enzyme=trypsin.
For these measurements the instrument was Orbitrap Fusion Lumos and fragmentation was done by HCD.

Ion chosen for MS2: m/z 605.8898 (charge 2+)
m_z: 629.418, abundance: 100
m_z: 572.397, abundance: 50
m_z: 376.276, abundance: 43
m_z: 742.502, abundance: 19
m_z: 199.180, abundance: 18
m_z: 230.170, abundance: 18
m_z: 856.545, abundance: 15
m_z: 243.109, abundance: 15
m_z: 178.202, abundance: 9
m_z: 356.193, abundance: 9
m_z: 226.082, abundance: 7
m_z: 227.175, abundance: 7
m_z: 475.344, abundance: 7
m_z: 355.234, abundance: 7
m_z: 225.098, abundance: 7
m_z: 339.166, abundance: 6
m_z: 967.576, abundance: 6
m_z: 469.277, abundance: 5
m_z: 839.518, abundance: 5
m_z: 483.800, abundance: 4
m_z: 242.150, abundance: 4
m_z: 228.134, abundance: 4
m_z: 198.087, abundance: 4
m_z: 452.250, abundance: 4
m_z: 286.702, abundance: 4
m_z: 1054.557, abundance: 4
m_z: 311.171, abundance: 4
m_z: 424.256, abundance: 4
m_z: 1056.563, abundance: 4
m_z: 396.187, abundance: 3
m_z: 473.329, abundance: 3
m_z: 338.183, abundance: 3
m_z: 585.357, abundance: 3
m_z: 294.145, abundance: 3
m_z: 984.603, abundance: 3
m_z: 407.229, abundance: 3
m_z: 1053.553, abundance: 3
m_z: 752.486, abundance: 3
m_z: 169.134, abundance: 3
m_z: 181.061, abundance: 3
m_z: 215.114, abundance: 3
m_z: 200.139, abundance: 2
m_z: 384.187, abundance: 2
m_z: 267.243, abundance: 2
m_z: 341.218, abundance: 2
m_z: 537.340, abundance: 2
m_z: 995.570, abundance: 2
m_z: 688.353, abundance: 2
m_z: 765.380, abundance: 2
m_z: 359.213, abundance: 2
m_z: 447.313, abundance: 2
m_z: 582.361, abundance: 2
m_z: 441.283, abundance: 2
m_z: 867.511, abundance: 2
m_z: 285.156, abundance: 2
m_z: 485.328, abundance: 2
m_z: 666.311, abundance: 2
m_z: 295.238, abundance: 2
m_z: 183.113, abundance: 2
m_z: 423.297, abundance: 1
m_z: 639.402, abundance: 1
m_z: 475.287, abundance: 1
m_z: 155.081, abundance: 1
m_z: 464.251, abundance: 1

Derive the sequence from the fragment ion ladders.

With a charge of 2+, the precursor at m/z 605.8898 amounts to 1209.765 Da as a neutral molecule.

y ions in order from the C-terminus, measured from water plus a proton (19.018):
y1 376.276: +357.258 = K(+229.16)
y2 475.344: +99.068 = V
y3 572.397: +97.053 = P
y4 629.418: +57.021 = G
y5 742.502: +113.084 = L/I
y6 856.545: +114.043 = N
y7 984.603: +128.058 = Q
Whole peptide (MH+) minus the last y ion: 226.17 = a mass that would fit L/I + L/I

In the b series, reading runs from the N-terminus and begins at a proton (1.007):
b2 227.175: +226.168 = a mass that would fit L/I + L/I
b3 355.234: +128.059 = Q
b4 469.277: +114.043 = N
b5 582.361: +113.084 = L/I

These steps get as far as [226.168 Da]QNLGPVK[TMT6plex], leaving the gaps open. Any L could be I.

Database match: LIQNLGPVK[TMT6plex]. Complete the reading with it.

226.168: LI, 226.168 by calculation
Total: 1209.765 Da calculated, 1209.765 Da from the precursor.

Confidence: 0.99
Fragment matches:
m/z 376.28: y1
m/z 475.34: y2
m/z 572.40: y3
m/z 629.42: y4
m/z 742.50: y5
m/z 856.55: y6
m/z 984.60: y7
m/z 227.18: b2
m/z 355.23: b3
m/z 469.28: b4
m/z 582.36: b5
m/z 839.52: y6-NH3
m/z 967.58: y7-NH3
m/z 452.25: b4-NH3
m/z 199.18: a2
m/z 441.28: a4
m/z 155.08: int(GP)
m/z 200.14: int(NL-CO)
m/z 215.11: int(QN-CO)
m/z 228.13: int(NL)
m/z 242.15: int(IQ)
m/z 243.11: int(QN)
m/z 285.16: int(NLG)
m/z 356.19: int(IQN)
m/z 230.17: tag ion